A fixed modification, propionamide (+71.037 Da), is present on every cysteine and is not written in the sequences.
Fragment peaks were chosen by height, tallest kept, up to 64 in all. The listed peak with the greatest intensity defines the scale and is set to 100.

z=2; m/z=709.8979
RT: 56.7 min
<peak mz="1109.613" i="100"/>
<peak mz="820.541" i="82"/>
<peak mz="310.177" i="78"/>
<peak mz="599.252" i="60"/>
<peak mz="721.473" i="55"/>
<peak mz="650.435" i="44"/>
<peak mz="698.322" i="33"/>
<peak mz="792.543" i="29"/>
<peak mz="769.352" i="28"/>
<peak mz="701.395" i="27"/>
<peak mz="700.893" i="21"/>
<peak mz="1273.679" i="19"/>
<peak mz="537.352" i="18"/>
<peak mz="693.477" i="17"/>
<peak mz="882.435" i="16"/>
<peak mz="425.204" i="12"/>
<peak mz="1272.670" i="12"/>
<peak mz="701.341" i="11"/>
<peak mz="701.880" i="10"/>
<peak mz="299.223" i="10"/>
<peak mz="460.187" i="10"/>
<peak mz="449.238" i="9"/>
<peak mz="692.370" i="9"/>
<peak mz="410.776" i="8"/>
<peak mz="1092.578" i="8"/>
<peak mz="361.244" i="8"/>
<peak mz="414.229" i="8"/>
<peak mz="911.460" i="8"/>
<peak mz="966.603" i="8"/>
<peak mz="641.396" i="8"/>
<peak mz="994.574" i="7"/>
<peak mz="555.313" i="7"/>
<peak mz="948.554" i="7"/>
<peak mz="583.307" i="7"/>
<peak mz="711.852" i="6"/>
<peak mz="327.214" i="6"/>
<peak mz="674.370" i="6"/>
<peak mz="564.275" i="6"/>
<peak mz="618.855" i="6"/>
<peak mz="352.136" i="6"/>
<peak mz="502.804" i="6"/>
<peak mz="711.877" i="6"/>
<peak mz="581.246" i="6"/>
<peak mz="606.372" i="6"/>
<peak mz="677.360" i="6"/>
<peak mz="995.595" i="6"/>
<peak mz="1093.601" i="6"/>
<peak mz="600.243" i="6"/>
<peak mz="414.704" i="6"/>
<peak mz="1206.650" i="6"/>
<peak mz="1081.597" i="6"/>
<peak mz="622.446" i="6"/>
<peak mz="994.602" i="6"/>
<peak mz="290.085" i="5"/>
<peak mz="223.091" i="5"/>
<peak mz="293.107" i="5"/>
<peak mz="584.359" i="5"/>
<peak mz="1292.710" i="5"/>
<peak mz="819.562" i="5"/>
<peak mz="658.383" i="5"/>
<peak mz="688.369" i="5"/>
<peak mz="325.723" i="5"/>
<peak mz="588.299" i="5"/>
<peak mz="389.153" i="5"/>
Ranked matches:
1. GRLPLLAVCDYK: 99%
Modifications: only the fixed ones; Error: +4.3 ppm; Explained intensity: 73%; Backbone bonds with an ion: 8 of 11; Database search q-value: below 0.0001; From protein: Plectin (PLEC, Q15149); Location: 942-953; Stretches of unproven order: G1-L3, P4-L5
Ions assigned:
a3: 299.223
y2: 310.177
b6++: 325.723
b3: 327.214
b7++: 361.244
b8++: 410.776
y3: 425.204
AVCD internal: 460.187
b5: 537.352
b10++: 555.313
y4-H2O: 581.246
y4: 599.252
b6: 650.435
a7: 693.477
y5: 698.322
parent-H2O++: 700.893
parent-H2O++ iso1: 701.395
b7: 721.473
y6: 769.352
a8: 792.543
b8: 820.541
y7: 882.435
b9: 994.574
y9: 1092.578
b10: 1109.613
b11: 1272.670

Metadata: The biological material was derived from Homo sapiens. Sample conditions: material: cerebral cortex; clinical group: chronic traumatic encephalopathy; extract: sarkosyl-insoluble fraction. Protein cleavage by trypsin. Instrument of acquisition: timsTOF Pro.